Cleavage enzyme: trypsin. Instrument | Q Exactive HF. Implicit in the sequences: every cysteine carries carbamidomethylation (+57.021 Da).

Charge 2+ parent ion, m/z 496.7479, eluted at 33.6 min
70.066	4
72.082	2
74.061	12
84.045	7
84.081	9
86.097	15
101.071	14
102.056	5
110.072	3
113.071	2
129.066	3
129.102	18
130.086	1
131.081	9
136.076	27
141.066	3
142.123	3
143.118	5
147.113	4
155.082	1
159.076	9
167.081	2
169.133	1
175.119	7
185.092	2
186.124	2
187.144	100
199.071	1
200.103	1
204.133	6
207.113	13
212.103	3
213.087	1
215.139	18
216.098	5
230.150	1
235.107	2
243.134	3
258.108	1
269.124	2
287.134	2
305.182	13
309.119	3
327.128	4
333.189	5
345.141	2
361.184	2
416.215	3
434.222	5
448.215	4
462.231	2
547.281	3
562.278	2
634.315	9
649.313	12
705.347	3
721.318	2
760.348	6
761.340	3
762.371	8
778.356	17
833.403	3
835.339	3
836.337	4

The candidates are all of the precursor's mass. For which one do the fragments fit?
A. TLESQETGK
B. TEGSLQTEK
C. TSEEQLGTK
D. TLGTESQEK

Answer: A, TLESQETGK. Matching the b and y ions to the spectrum gives 8 for A, 1 for B, 2 for C and 3 for D.

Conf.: confident, 99%
Fragment annotation: y1 +K at 147.11; y2 +G at 204.13; y3 +T at 305.18; y4 +E at 434.22; y5 +Q at 562.28; y6 +S at 649.31; y7 +E at 778.36; b2 +TL at 215.14; y1-H2O at 129.10; y1-NH3 at 130.09; y2-H2O at 186.12; y4-H2O at 416.22; y7-H2O at 760.35; a1 at 74.06; a2 at 187.14; TG-CO internal at 131.08; TG-H2O internal at 141.07; TG internal at 159.08; SQ internal at 216.10; LE internal at 243.13; QE internal at 258.11; ESQ-H2O internal at 327.13; ESQ internal at 345.14; immonium E-H2O at 84.05; immonium K-NH3 at 84.08; immonium L/I at 86.10; immonium Q at 101.07; immonium E at 102.06